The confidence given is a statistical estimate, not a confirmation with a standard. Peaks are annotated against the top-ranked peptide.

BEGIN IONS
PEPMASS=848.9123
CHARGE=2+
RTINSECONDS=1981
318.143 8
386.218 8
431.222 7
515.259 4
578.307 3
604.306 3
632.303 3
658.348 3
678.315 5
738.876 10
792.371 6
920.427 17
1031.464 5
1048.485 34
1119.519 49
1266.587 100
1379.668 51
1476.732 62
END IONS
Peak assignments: none
Assignment: no confident match

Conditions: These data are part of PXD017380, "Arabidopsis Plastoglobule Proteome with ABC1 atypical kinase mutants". The biological material was derived from Arabidopsis thaliana. Experimental condition: strain: Col-0; time: 2.5 weeks growth; medium: soil, 16 hour photoperiod. The proteins had been digested by trypsin. These spectra were measured on Q Exactive.